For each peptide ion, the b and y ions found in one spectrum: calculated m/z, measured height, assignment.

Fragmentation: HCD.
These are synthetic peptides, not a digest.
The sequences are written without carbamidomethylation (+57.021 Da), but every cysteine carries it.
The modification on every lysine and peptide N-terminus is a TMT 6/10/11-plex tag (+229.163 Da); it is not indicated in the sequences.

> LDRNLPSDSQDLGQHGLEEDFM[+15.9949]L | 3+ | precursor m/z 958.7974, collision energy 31
279.137[28] = y2
307.695[3] = b3^2+
343.254[3] = b1
364.716[5] = b4^2+
421.258[9] = b5^2+
426.206[12] = y3
458.281[14] = b2
469.785[2] = b6^2+
513.301[5] = b7^2+
541.233[2] = y4
570.814[95] = b8^2+
614.330[5] = b9^2+
678.359[14] = b10^2+
728.425[3] = b4
735.873[100] = b11^2+
792.415[23] = b12^2+
820.926[20] = b13^2+
841.509[8] = b5
884.955[66] = b14^2+
953.484[48] = b15^2+
969.423[3] = y8
981.995[20] = b16^2+
1038.537[12] = b17^2+
1103.058[12] = b18^2+
1106.482[6] = y9
1140.621[12] = b8
1167.580[5] = b19^2+
1225.093[28] = b20^2+
1291.562[3] = y11
1298.627[8] = b21^2+
1404.646[2] = y12
1470.739[5] = b11

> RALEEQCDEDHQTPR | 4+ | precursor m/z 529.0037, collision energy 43
175.119[60] = y1
193.639[8] = b1^2+
229.158[4] = b2^2+
272.172[43] = y2
285.700[5] = b3^2+
319.672[29] = y5^2+
350.221[24] = b4^2+
373.219[44] = y3
377.186[8] = y6^2+
386.271[5] = b1
414.742[44] = b5^2+
457.308[1] = b2
478.772[45] = b6^2+
499.220[2] = y8^2+
501.278[75] = y4
538.246[7] = b11^3+
558.787[14] = b7^2+
570.393[4] = b3
579.236[3] = y9^2+
580.932[3] = b12^3+
616.301[100] = b8^2+
638.337[22] = y5
680.822[17] = b9^2+
699.435[6] = b4
738.335[63] = b10^2+
753.364[7] = y6
806.865[2] = b11^2+
828.478[7] = b5
882.406[4] = y7
956.536[5] = b6
997.433[3] = y8
1231.594[2] = b8

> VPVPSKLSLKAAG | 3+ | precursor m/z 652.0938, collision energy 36
329.239[94] = b1
426.291[2] = b2
525.360[10] = b3
533.855[4] = b6^2+
575.371[5] = y4
590.397[5] = b7^2+
623.418[2] = y8^2+
633.913[4] = b8^2+
666.934[1] = y9^2+
688.456[4] = y5
690.455[2] = b9^2+
715.461[66] = y10^2+
764.995[4] = y11^2+
775.488[8] = y6
813.521[100] = y12^2+
888.572[5] = y7
1429.914[3] = y10

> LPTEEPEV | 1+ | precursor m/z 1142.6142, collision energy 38
247.129[2] = y2
343.254[100] = b1
344.182[32] = y3
440.307[5] = b2
541.355[12] = b3
670.397[33] = b4
799.440[20] = b5
800.367[4] = y7
1025.535[2] = b7

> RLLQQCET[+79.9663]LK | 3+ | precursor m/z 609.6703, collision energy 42
193.639[14] = b1^2+
250.181[4] = b2^2+
306.723[10] = b3^2+
370.753[24] = b4^2+
376.276[100] = y1
386.271[18] = b1
434.782[20] = b5^2+
489.360[61] = y2
499.355[6] = b2
514.797[16] = b6^2+
579.319[22] = b7^2+
612.439[17] = b3
740.498[15] = b4
868.557[9] = b5

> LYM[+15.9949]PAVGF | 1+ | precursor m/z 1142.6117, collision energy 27
322.176[2] = y3
343.254[24] = b1
490.266[27] = y5
506.318[48] = b2
637.301[5] = y6
653.353[100] = b3
750.406[3] = b4
800.365[4] = y7
821.443[30] = b5
920.511[72] = b6
977.533[15] = b7

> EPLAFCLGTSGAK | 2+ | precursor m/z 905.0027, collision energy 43
359.213[100] = b1
376.276[49] = y1
447.313[10] = y2
456.266[35] = b2
504.334[23] = y3
569.350[36] = b3
591.366[21] = y4
640.387[28] = b4
677.374[3] = y11^2+
692.414[9] = y5
749.435[22] = y6
787.455[11] = b5
862.520[8] = y7
947.486[5] = b6
1022.550[5] = y8
1169.619[2] = y9
1240.656[1] = y10

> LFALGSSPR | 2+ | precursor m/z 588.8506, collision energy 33
175.119[31] = y1
272.172[29] = y2
343.254[100] = b1
359.204[6] = y3
446.236[4] = y4
490.323[35] = b2
503.257[26] = y5
561.360[49] = b3
616.341[21] = y6
674.444[26] = b4
687.378[29] = y7
731.465[19] = b5
818.497[21] = b6
834.447[58] = y8
905.529[30] = b7

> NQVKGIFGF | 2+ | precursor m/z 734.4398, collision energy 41
166.086[6] = y1
223.108[5] = y2
344.213[54] = b1
370.176[2] = y3
464.803[30] = b4^2+
472.272[100] = b2
493.313[73] = b5^2+
549.855[34] = b6^2+
571.340[58] = b3
623.390[11] = b7^2+
651.900[6] = b8^2+
897.540[27] = y6
928.598[4] = b4
985.620[6] = b5
996.608[8] = y7
1124.667[4] = y8

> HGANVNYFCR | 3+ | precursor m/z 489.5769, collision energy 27
175.119[4] = y1
184.118[2] = b1^2+
212.629[8] = b2^2+
241.613[1] = y3^2+
248.147[13] = b3^2+
305.169[100] = b4^2+
323.144[4] = y4^2+
335.150[11] = y2
354.703[27] = b5^2+
367.229[5] = b1
380.166[2] = y5^2+
411.725[21] = b6^2+
424.251[5] = b2
429.700[1] = y6^2+
482.218[24] = y3
493.256[5] = b7^2+
495.288[12] = b3
609.331[23] = b4
645.281[18] = y4
708.399[4] = b5
759.324[24] = y5
822.442[2] = b6
858.393[3] = y6
972.436[1] = y7

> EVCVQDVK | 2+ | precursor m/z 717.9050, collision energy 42
359.213[100] = b1
376.276[49] = y1
458.281[36] = b2
475.344[63] = y2
590.371[9] = y3
618.312[43] = b3
717.380[13] = b4
718.430[25] = y4
817.498[6] = y5
845.439[8] = b5
960.466[27] = b6
977.529[6] = y6
1059.534[4] = b7
1076.597[3] = y7

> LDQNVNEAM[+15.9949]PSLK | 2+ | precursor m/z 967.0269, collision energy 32
343.254[23] = b1
376.276[51] = y1
458.281[74] = b2
489.360[18] = y2
576.392[5] = y3
586.340[18] = b3
673.445[100] = y4
700.383[32] = b4
799.451[32] = b5
820.480[8] = y5
891.517[8] = y6
913.494[21] = b6
1020.560[3] = y7
1042.537[32] = b7
1113.574[36] = b8
1134.603[9] = y8
1233.671[3] = y9
1260.609[15] = b9
1347.714[2] = y10
1475.773[6] = y11
1557.778[2] = b12
1590.799[2] = y12

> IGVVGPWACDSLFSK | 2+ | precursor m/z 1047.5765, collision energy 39
343.254[33] = b1
376.276[31] = y1
400.276[65] = b2
463.308[41] = y2
499.344[100] = b3
598.413[55] = b4
610.376[33] = y3
655.434[33] = b5
723.460[11] = y4
752.487[2] = b6
810.492[39] = y5
925.519[11] = y6
938.566[9] = b7
1009.603[10] = b8
1085.550[16] = y7
1156.587[14] = y8
1169.634[3] = b9
1284.661[10] = b10
1342.666[5] = y9
1371.693[4] = b11
1439.719[11] = y10
1484.777[3] = b12
1496.740[17] = y11
1595.809[6] = y12
1751.899[3] = y14